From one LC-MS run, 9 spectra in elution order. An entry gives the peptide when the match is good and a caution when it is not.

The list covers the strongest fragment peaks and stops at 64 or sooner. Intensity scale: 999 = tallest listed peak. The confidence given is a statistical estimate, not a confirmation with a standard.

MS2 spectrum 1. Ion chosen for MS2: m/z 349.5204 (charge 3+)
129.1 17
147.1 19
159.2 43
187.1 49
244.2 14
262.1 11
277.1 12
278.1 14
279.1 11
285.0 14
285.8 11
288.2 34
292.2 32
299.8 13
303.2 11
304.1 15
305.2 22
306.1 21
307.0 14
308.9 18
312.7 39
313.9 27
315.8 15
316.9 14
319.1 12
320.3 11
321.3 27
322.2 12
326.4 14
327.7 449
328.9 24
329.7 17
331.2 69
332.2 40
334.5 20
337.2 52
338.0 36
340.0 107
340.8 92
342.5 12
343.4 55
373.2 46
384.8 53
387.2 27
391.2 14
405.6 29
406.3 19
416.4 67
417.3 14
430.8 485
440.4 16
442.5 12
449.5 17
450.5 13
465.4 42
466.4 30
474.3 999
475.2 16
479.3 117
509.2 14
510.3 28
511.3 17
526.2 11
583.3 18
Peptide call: VSDEELAKR
How sure: 0.50
Other possibilities: none found
What each peak is:
129.1 17 ?
147.1 19 ?
159.2 43 a2
187.1 49 b2
244.2 14 ?
262.1 11 ?
277.1 12 ?
278.1 14 ?
279.1 11 ?
285.0 14 ?
285.8 11 ?
288.2 34 ?
292.2 32 ?
299.8 13 ?
303.2 11 ?
304.1 15 ?
305.2 22 ?
306.1 21 ?
307.0 14 ?
308.9 18 ?
312.7 39 ?
313.9 27 ?
315.8 15 ?
316.9 14 ?
319.1 12 ?
320.3 11 ?
321.3 27 ?
322.2 12 ?
326.4 14 ?
327.7 449 ?
328.9 24 ?
329.7 17 ?
331.2 69 ?
332.2 40 ?
334.5 20 ?
337.2 52 b6^2+
338.0 36 ?
340.0 107 ?
340.8 92 ?
342.5 12 ?
343.4 55 ?
373.2 46 ?
384.8 53 ?
387.2 27 ?
391.2 14 ?
405.6 29 ?
406.3 19 ?
416.4 67 ?
417.3 14 ?
430.8 485 y7^2+
440.4 16 ?
442.5 12 ?
449.5 17 ?
450.5 13 ?
465.4 42 ?
466.4 30 ?
474.3 999 y8^2+
475.2 16 ?
479.3 117 ?
509.2 14 ?
510.3 28 ?
511.3 17 ?
526.2 11 ?
583.3 18 ?

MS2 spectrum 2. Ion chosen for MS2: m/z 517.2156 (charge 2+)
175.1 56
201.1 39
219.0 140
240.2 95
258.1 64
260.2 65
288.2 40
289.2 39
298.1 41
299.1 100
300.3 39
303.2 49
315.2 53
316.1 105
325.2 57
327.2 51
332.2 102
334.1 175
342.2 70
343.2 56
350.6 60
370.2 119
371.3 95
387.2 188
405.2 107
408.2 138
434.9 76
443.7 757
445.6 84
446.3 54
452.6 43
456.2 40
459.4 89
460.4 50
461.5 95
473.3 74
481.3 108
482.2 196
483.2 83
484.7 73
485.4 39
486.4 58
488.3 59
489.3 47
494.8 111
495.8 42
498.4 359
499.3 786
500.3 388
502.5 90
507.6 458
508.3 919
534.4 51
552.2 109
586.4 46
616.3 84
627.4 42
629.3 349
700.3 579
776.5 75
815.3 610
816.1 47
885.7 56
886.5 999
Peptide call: HESQFADAE
How sure: 0.80
Other possibilities: none found
What each peak is:
175.1 56 ?
201.1 39 y2-H2O
219.0 140 y2
240.2 95 ?
258.1 64 ?
260.2 65 ?
288.2 40 ?
289.2 39 ?
298.1 41 ?
299.1 100 ?
300.3 39 ?
303.2 49 ?
315.2 53 ?
316.1 105 y3-H2O
325.2 57 ?
327.2 51 ?
332.2 102 ?
334.1 175 y3
342.2 70 ?
343.2 56 ?
350.6 60 ?
370.2 119 ?
371.3 95 ?
387.2 188 y4-H2O
405.2 107 y4
408.2 138 b7^2+
434.9 76 ?
443.7 757 b8^2+
445.6 84 ?
446.3 54 ?
452.6 43 ?
456.2 40 ?
459.4 89 ?
460.4 50 ?
461.5 95 ?
473.3 74 ?
481.3 108 ?
482.2 196 b4
483.2 83 b4 iso1
484.7 73 ?
485.4 39 ?
486.4 58 ?
488.3 59 ?
489.3 47 ?
494.8 111 ?
495.8 42 ?
498.4 359 ?
499.3 786 ?
500.3 388 ?
502.5 90 ?
507.6 458 ?
508.3 919 prec-H2O^2+
534.4 51 ?
552.2 109 y5
586.4 46 ?
616.3 84 ?
627.4 42 ?
629.3 349 b5
700.3 579 b6
776.5 75 ?
815.3 610 b7
816.1 47 ?
885.7 56 ?
886.5 999 b8

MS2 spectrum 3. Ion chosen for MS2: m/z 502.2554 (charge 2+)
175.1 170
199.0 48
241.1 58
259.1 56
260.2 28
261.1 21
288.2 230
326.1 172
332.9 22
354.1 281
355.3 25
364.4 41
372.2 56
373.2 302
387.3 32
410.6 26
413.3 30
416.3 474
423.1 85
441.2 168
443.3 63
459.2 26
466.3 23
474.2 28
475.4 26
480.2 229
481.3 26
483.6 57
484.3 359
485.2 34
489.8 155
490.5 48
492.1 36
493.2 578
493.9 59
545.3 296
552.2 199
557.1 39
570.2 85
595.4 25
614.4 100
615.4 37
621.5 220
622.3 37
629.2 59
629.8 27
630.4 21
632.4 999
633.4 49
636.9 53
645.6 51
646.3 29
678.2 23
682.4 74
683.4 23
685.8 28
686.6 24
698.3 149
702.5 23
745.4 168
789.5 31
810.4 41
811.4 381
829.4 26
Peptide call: EEISEQIR
How sure: 0.80
Other possibilities: EELSEQIR (0.15)
Mass alone cannot separate the I and L versions.
What each peak is for the first candidate:
175.1 170 y1
199.0 48 ?
241.1 58 b2-H2O
259.1 56 b2
260.2 28 ?
261.1 21 ?
288.2 230 y2
326.1 172 ?
332.9 22 ?
354.1 281 b3-H2O
355.3 25 ?
364.4 41 ?
372.2 56 b3
373.2 302 y6^2+
387.3 32 ?
410.6 26 ?
413.3 30 ?
416.3 474 y3
423.1 85 ?
441.2 168 b4-H2O
443.3 63 ?
459.2 26 b4
466.3 23 ?
474.2 28 ?
475.4 26 ?
480.2 229 ?
481.3 26 ?
483.6 57 ?
484.3 359 ?
485.2 34 ?
489.8 155 ?
490.5 48 ?
492.1 36 ?
493.2 578 prec-H2O^2+
493.9 59 ?
545.3 296 y4
552.2 199 ?
557.1 39 ?
570.2 85 b5-H2O
595.4 25 ?
614.4 100 y5-H2O
615.4 37 ?
621.5 220 ?
622.3 37 ?
629.2 59 ?
629.8 27 ?
630.4 21 ?
632.4 999 y5
633.4 49 y5 iso1
636.9 53 ?
645.6 51 ?
646.3 29 ?
678.2 23 ?
682.4 74 ?
683.4 23 ?
685.8 28 ?
686.6 24 ?
698.3 149 b6-H2O
702.5 23 ?
745.4 168 y6
789.5 31 ?
810.4 41 ?
811.4 381 b7-H2O
829.4 26 b7

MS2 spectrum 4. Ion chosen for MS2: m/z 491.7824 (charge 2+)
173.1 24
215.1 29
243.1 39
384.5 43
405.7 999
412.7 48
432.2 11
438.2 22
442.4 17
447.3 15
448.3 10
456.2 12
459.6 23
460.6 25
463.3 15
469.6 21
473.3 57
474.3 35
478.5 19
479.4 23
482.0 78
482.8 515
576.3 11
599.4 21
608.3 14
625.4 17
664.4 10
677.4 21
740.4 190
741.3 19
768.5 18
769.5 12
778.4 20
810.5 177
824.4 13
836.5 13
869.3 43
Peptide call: unassigned

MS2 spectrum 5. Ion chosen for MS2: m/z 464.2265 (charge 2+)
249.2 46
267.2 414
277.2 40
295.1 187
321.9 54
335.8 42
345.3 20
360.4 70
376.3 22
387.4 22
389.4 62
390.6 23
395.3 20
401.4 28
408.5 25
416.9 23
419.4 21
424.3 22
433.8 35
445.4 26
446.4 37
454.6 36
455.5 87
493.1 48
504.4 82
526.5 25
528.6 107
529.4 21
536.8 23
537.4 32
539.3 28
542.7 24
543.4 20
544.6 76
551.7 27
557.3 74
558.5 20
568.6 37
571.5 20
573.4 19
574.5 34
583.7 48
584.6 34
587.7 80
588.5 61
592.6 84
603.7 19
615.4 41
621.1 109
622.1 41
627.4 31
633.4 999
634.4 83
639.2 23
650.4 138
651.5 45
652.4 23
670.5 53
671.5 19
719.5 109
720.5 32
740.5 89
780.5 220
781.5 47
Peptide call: FFEDLEK
How sure: 0.90
Other possibilities: none found
Precursor mass error: -0.1 ppm; Share of listed intensity explained: 50%; Order taken from the database: none
What each peak is:
249.2 46 ?
267.2 414 a2
277.2 40 b2-H2O
295.1 187 b2
321.9 54 ?
335.8 42 ?
345.3 20 ?
360.4 70 ?
376.3 22 ?
387.4 22 ?
389.4 62 y3
390.6 23 y3 iso1
395.3 20 ?
401.4 28 ?
408.5 25 ?
416.9 23 ?
419.4 21 ?
424.3 22 b3
433.8 35 ?
445.4 26 ?
446.4 37 ?
454.6 36 ?
455.5 87 prec-H2O^2+
493.1 48 ?
504.4 82 y4
526.5 25 ?
528.6 107 ?
529.4 21 ?
536.8 23 ?
537.4 32 ?
539.3 28 b4
542.7 24 ?
543.4 20 ?
544.6 76 ?
551.7 27 ?
557.3 74 ?
558.5 20 ?
568.6 37 ?
571.5 20 ?
573.4 19 ?
574.5 34 ?
583.7 48 ?
584.6 34 ?
587.7 80 ?
588.5 61 ?
592.6 84 ?
603.7 19 ?
615.4 41 y5-H2O
621.1 109 ?
622.1 41 ?
627.4 31 ?
633.4 999 y5
634.4 83 ?
639.2 23 ?
650.4 138 ?
651.5 45 ?
652.4 23 b5
670.5 53 ?
671.5 19 ?
719.5 109 ?
720.5 32 ?
740.5 89 ?
780.5 220 y6
781.5 47 b6

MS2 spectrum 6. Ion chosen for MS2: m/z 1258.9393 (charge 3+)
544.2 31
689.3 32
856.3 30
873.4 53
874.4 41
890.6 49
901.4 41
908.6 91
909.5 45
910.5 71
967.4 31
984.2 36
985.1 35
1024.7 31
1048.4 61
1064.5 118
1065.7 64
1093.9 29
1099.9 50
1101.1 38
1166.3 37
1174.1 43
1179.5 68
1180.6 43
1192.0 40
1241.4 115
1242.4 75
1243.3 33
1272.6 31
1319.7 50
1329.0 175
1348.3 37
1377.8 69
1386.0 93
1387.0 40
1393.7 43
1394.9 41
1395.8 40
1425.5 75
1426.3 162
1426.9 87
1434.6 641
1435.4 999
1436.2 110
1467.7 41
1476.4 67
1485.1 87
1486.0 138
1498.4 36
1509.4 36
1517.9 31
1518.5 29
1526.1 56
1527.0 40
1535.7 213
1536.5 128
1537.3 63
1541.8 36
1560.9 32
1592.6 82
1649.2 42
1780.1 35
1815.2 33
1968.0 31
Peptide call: no confident match

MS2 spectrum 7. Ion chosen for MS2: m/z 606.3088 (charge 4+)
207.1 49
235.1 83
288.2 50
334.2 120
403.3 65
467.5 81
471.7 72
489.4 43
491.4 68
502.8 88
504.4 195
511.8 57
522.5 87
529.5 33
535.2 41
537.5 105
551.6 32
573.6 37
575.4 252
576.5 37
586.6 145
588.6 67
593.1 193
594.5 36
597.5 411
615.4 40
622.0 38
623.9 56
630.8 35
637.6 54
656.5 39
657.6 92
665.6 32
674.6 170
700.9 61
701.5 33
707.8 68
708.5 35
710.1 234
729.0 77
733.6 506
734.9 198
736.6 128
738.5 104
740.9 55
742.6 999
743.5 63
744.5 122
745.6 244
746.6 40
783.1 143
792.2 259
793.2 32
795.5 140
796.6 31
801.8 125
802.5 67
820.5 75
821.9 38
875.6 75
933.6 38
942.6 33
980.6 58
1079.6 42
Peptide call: TTLEDIFLAATTQTPGYIDHSK
How sure: 0.90
Other possibilities: none found
Precursor mass error: -0.1 ppm; Share of listed intensity explained: 17%; From protein: ABC-2 type transport system ATP-binding protein (SAMN02745229_01063, A0A1M5WLF3); Order taken from the database: T1-I6, T12-K22
What each peak is:
207.1 49 ?
235.1 83 ?
288.2 50 a3
334.2 120 ?
403.3 65 ?
467.5 81 b8^2+
471.7 72 ?
489.4 43 ?
491.4 68 ?
502.8 88 b9^2+
504.4 195 ?
511.8 57 ?
522.5 87 ?
529.5 33 ?
535.2 41 ?
537.5 105 ?
551.6 32 ?
573.6 37 ?
575.4 252 ?
576.5 37 ?
586.6 145 ?
588.6 67 ?
593.1 193 ?
594.5 36 ?
597.5 411 ?
615.4 40 ?
622.0 38 ?
623.9 56 y11^2+
630.8 35 ?
637.6 54 ?
656.5 39 ?
657.6 92 ?
665.6 32 ?
674.6 170 y12^2+
700.9 61 ?
701.5 33 ?
707.8 68 ?
708.5 35 ?
710.1 234 y13^2+
729.0 77 ?
733.6 506 ?
734.9 198 ?
736.6 128 y14-H2O^2+
738.5 104 ?
740.9 55 ?
742.6 999 ?
743.5 63 ?
744.5 122 ?
745.6 244 y14^2+
746.6 40 ?
783.1 143 ?
792.2 259 ?
793.2 32 ?
795.5 140 ?
796.6 31 ?
801.8 125 ?
802.5 67 ?
820.5 75 b7
821.9 38 ?
875.6 75 y16^2+
933.6 38 b8
942.6 33 ?
980.6 58 ?
1079.6 42 ?

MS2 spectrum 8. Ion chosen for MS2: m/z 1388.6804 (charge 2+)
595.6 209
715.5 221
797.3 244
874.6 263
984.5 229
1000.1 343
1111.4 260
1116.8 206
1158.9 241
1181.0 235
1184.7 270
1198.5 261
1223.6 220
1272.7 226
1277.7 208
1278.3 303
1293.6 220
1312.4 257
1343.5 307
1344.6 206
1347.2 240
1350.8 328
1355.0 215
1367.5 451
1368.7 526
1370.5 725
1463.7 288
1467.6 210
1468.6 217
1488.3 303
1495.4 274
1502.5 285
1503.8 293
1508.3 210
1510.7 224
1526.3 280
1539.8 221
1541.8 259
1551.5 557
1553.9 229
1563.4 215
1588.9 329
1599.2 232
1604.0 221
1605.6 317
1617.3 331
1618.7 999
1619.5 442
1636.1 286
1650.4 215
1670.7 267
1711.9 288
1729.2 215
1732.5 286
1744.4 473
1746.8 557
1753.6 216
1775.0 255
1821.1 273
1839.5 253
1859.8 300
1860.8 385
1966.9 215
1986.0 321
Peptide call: not identified

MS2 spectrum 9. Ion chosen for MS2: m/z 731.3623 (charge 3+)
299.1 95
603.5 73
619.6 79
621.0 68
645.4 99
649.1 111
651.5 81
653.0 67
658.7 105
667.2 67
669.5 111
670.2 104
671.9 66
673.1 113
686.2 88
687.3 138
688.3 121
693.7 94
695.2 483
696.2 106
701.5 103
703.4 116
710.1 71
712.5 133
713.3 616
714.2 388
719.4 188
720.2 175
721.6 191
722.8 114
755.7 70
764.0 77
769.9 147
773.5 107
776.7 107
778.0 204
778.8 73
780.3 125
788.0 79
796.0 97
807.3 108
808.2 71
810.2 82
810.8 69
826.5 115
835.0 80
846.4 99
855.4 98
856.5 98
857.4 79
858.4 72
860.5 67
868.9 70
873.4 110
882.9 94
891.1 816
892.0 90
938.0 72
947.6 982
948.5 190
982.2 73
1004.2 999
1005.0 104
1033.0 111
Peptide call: unknown

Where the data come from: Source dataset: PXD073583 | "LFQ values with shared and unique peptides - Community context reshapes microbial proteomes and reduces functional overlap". Cell pellets sonicated, proteins separated by SDS-PAGE with in-gel digestion, or S-Trap plus basic pH reversed-phase fractionation for pairwise pellets; supernatants enriched with StrataClean beads then gel. C18 nanoLC, CID data-dependent MS/MS on LTQ Orbitrap, Velos Pro or Elite. The protease here was trypsin. Fragmentation method: CID. Fragment m/z values are accurate only to about 0.5.